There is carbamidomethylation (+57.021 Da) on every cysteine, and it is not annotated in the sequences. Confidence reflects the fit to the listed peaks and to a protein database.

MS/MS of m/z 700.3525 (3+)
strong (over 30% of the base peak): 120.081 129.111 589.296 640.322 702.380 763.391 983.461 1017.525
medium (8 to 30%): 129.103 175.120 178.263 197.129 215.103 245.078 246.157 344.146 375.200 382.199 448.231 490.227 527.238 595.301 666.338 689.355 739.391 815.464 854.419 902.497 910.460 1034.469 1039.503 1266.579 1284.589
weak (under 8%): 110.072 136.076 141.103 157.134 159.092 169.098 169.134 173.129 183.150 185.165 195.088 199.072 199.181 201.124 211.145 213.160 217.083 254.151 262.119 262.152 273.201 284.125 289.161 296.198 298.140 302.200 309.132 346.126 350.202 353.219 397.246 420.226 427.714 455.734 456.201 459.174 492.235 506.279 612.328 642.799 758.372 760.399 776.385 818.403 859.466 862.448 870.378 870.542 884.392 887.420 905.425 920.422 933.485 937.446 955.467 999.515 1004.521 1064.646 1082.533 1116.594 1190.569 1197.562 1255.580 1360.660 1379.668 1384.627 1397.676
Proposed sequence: GHNFAIVDEVDSILVDEAR [99%]
Mass error: +1.2 ppm
Intensity explained: 60%
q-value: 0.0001
Protein: Protein translocase subunit SecA (secA, Q2K3R7)
Residues the ladder does not order: G1-H2
Interpreted peaks: 110.07 (immonium H); 120.08 (immonium F); 173.13 (int. SI-28); 175.12 (y1); 185.17 (int. IV-28); 195.09 (b2); 201.12 (int. SI); 213.16 (int. IV); 215.10 (int. VD); 217.08 (int. DE-28); 245.08 (int. DE); 246.16 (y2); 262.12 (int. NF); 309.13 (b3); 344.15 (int. VDE); 375.20 (y3); 427.71 (b8^2+); 456.20 (b4); 459.17 (int. DEVD); 490.23 (y4); 492.24 (b9^2+); 527.24 (b5); 589.30 (y5); 612.33 (a6); 640.32 (b6); 642.80 (b12^2+); 702.38 (y6); 739.39 (b7); 815.46 (y7); 854.42 (b8); 902.50 (y8); 955.47 (a9); 983.46 (b9); 999.52 (y9-18); 1017.53 (y9); 1082.53 (b10); 1116.59 (y10); 1197.56 (b11); 1266.58 (b12-18); 1284.59 (b12); 1360.66 (y12); 1379.67 (b13-18); 1397.68 (b13)
Another precursor seems to contribute: GVPVVTYESEEFPAFWSR/3 at m/z 700.67, with 254.15 (b3); 262.15 (y2); 353.22 (b4); 448.23 (y3); 595.30 (y4); 666.34 (y5); 763.39 (y6); 910.46 (y7); 1039.50 (y8); 1190.57 (b11); 1255.58 (y10); 1384.63 (y11)

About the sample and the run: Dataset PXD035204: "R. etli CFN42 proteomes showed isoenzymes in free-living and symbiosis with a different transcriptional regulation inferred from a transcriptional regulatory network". The sample was obtained from Rhizobium etli CFN 42. Sample conditions: strain: CFN42; material: free-living cells; setting: free-living culture; time: 6 h growth; medium: minimal medium with ammonium chloride and succinate. Digestion was done with trypsin. Instrument = LTQ; fragmentation = HCD.